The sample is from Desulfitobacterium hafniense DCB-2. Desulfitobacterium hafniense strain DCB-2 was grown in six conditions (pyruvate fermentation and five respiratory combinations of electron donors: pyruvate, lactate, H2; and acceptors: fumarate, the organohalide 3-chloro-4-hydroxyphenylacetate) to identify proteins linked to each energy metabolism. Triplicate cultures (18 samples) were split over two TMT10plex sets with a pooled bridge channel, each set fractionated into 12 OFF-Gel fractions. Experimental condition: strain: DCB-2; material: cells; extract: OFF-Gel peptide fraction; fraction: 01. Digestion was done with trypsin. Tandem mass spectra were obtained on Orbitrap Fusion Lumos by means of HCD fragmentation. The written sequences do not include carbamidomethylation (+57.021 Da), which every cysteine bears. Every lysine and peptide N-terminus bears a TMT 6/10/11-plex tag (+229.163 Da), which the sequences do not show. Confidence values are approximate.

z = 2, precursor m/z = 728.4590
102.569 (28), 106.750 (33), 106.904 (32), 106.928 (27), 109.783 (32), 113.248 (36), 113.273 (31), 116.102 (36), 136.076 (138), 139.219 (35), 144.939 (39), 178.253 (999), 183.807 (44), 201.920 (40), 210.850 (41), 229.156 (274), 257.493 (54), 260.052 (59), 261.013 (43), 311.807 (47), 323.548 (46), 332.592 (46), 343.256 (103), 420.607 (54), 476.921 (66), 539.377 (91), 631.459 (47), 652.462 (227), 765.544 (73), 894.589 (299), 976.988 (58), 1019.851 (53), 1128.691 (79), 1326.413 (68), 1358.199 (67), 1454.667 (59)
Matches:
1. LPVLLEYAVPL [99%]
Mods: only the fixed ones
Chemical formula: C69[13C]4H119N12[15N]O17
Mass error: +5.7 ppm
Bonds covered: 7 of 10
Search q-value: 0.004
Organism: Desulfitobacterium hafniense
Observed mass: 1454.903 Da
Termini: one end was not made by the enzyme
Residues whose order the peaks leave open: P2-V3, Y7-A8, P10-L11
Peak identities:
immonium Y: 136.076
y2: 229.156
b1: 343.256
b3: 539.377
b4: 652.462
b5: 765.544
b6: 894.589
b8: 1128.691